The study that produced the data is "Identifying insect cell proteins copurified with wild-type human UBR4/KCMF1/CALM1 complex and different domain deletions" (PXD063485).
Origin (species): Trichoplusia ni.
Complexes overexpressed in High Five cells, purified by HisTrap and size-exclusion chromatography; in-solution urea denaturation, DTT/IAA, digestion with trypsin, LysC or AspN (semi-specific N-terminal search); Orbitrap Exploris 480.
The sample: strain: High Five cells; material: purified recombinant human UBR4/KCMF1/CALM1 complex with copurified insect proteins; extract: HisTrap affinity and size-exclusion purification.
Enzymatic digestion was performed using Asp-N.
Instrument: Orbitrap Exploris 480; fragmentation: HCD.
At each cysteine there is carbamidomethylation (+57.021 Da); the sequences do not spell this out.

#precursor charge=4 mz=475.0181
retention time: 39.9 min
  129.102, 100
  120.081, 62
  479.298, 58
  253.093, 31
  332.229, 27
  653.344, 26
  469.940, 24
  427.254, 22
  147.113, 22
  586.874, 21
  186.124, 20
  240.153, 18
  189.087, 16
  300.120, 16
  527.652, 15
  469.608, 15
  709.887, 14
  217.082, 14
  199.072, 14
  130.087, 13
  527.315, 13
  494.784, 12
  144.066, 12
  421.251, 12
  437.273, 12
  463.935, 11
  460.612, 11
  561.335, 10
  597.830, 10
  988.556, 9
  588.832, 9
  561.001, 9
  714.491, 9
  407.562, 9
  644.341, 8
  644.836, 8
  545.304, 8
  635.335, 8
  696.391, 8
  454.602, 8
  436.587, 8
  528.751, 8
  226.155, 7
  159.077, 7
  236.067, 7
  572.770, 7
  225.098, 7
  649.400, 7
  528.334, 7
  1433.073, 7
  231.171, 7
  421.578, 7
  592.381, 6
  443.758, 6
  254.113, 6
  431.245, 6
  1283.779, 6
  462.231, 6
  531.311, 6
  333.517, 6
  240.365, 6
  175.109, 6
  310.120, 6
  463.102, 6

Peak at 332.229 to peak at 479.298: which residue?
Here the gap is 147.069, a match for phenylalanine (F) with its residue mass of 147.068.

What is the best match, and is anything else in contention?
1. DTTPKKSKTGGFGLFGKK, probability 0.99

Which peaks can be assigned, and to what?
129.102 (y1-H2O), 120.081 (imm. F), 479.298 (y4), 332.229 (y3), 653.344 (b13++), 427.254 (y8++), 147.113 (y1), 186.124 (int(GK)), 240.153 (y4++), 189.087 (a2), 300.120 (b3-H2O), 527.652 (y15+++ iso1), 709.887 (b14++), 217.082 (b2), 199.072 (b2-H2O), 130.087 (y1-NH3), 527.315 (y15+++), 561.335 (y16+++ iso1), 561.001 (y16+++), 644.341 (b13-H2O++), 644.836 (b13-NH3++), 226.155 (int(PK)), 159.077 (int(TG)), 649.400 (y6), 592.381 (y5), 443.758 (b8++)